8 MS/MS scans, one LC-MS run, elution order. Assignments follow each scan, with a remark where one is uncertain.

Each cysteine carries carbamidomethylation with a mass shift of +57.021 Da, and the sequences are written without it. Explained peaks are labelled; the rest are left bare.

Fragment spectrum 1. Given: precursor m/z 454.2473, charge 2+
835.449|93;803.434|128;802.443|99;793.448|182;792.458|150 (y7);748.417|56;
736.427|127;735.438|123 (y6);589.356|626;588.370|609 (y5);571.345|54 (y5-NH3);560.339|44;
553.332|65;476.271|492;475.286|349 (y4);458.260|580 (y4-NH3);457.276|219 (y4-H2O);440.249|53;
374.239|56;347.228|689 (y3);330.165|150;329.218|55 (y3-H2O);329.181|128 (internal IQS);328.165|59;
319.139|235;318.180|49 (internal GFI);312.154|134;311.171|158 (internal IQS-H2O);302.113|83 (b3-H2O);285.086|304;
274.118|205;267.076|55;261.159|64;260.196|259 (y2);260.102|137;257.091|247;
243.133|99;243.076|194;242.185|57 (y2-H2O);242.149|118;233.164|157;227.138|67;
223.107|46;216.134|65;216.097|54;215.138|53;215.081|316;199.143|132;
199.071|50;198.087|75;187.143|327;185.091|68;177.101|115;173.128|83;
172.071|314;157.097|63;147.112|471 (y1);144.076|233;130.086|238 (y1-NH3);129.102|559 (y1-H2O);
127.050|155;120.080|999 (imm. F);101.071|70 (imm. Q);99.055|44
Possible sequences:
1. N(deam)GFIQSLK - 0.60
2. NGFIQ(deam)SLK - 0.25
3. NGFIQSLK picked at isotope +1 - 0.05

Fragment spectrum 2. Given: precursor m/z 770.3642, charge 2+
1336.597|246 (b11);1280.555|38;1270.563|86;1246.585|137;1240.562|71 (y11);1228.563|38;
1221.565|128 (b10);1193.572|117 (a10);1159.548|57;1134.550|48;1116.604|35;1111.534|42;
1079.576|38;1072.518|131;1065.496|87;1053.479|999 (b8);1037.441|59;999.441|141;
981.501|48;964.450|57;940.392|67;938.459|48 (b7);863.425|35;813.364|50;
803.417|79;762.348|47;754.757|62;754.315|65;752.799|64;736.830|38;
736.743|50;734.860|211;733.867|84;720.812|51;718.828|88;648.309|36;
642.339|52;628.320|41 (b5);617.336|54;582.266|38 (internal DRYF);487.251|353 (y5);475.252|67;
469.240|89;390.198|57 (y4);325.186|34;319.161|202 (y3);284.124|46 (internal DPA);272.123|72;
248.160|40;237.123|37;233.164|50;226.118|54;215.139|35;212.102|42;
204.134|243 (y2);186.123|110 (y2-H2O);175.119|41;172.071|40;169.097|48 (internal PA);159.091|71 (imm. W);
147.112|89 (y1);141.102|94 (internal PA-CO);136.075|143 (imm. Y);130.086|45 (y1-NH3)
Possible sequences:
1. LWGDRYFDPAN(deam)GK - 0.99
Molecular formula: C71H98N18O21 | Explained intensity: 53%

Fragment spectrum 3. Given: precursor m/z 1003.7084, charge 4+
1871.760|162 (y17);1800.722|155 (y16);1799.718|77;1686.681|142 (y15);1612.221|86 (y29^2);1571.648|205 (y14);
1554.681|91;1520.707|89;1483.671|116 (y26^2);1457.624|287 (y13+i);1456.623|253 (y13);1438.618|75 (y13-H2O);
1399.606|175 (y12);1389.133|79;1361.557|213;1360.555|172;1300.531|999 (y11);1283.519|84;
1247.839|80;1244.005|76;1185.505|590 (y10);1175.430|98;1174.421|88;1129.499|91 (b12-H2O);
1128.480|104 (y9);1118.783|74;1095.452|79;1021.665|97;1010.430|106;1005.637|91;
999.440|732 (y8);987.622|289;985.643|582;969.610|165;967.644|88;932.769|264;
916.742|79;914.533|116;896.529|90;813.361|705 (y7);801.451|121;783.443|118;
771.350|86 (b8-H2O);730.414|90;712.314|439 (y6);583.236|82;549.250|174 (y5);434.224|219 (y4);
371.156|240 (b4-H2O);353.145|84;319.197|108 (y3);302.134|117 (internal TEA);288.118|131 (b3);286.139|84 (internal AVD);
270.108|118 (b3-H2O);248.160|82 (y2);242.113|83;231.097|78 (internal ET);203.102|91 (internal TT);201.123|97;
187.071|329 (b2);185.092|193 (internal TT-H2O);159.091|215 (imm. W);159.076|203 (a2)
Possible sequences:
1. GETTTEAVDAATAEKVFKQYANDN(deam)GVDGEWTYDDATK - 0.80

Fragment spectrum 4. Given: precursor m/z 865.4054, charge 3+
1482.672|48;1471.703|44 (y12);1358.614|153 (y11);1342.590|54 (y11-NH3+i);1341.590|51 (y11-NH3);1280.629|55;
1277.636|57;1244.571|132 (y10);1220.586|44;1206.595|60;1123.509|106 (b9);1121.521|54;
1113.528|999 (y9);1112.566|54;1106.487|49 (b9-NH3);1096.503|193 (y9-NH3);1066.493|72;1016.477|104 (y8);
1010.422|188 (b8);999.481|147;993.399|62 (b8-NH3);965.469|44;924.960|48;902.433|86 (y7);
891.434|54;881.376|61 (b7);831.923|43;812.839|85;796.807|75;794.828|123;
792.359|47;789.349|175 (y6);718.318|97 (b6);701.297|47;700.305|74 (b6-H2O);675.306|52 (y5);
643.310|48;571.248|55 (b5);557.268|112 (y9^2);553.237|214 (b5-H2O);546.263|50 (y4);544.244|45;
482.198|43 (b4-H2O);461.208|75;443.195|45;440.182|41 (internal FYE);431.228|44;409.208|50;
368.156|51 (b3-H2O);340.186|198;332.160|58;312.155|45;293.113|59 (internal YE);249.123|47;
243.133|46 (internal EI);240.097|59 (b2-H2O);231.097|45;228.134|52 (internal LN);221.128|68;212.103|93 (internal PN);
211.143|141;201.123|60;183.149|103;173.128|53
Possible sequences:
1. EQQNAFYEILNMPNLNEEQRN - 0.99
Molecular formula: C110H168N32O39S | Explained intensity: 61%

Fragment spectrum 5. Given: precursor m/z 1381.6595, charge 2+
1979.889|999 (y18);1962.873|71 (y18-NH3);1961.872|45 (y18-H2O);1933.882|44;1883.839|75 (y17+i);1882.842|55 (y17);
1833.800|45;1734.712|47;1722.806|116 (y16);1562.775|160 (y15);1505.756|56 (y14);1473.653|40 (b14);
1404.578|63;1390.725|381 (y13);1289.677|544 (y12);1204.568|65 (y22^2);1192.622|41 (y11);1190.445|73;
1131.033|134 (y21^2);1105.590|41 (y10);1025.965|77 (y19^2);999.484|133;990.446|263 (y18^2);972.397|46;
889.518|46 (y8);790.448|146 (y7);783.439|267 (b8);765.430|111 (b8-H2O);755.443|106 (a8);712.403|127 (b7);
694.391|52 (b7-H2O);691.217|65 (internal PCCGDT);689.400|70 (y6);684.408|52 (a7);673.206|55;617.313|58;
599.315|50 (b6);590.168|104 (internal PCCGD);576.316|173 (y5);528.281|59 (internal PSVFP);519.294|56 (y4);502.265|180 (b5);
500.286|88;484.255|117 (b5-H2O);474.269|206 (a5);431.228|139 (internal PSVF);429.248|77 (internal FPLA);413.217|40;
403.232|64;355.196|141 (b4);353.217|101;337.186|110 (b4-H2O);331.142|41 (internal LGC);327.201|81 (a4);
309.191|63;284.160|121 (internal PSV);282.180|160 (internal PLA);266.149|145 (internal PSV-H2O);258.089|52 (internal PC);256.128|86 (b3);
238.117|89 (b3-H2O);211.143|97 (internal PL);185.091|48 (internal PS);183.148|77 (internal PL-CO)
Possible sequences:
1. APSVFPLAPCCGDTPSS(fo)TVTLGCLVK - 0.55
2. APSVFPLAPCCGDTPSST(fo)VTLGCLVK - 0.35
Same sequence; the site is what is uncertain.

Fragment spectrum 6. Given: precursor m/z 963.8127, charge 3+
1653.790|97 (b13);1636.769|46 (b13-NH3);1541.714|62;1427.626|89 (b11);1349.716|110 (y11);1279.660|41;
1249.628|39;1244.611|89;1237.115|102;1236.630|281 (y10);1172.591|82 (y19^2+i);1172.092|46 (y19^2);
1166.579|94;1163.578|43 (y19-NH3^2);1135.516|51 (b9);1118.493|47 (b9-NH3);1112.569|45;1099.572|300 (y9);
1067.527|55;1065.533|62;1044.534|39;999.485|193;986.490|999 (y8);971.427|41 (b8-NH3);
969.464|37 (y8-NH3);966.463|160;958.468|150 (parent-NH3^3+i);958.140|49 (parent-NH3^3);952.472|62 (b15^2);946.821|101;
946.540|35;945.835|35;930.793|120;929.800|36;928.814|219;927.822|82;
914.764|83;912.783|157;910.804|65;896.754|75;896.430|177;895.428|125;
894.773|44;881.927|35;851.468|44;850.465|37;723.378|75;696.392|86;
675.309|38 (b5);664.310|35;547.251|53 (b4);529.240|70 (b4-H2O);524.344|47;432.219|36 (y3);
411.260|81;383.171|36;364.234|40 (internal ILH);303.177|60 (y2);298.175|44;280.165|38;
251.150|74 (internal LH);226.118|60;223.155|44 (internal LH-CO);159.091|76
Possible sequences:
1. (fo)-FNKEQQNAFYEILHLPNLTEEQR - 0.35

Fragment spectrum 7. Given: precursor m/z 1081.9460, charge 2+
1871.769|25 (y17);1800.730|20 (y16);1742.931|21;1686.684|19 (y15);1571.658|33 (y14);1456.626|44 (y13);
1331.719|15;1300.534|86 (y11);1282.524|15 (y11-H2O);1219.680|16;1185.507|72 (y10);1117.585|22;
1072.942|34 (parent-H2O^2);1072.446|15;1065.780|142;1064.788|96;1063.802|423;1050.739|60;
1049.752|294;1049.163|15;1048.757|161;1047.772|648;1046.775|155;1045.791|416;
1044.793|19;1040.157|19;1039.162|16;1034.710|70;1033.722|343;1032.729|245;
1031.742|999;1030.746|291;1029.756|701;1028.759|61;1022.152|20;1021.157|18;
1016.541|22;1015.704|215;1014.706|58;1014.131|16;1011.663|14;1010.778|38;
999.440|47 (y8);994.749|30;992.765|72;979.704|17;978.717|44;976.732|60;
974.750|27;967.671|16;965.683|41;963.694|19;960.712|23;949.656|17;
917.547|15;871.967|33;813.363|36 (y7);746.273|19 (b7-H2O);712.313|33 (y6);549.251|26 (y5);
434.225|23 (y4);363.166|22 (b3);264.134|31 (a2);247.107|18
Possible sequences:
1. QYANDN(deam)GVDGEWTYDDATK - 0.90
Molecular formula: C92H127N23O38 | Explained intensity: 9%

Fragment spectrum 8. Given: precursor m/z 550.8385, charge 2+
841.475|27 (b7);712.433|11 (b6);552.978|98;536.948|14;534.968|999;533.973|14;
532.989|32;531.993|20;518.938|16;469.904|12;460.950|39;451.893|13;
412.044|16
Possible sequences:
1. AKLR(cit)EIELK - 0.25

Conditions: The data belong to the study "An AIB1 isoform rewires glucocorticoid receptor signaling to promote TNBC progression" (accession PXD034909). Species of origin: Homo sapiens. Conditions of this sample: strain: HEK-293T; material: cells; genotype: transient overexpression of murine AIB1 exon 5 skipped isoform (AIB1∆5); time: 24 h after transfection; treatment: pull-down with anti-AIB1 antibody; extract: AIB1 immunoprecipitate. The protein sample was treated with trypsin for digestion. MS instrument: Orbitrap Fusion Lumos | fragmentation: HCD.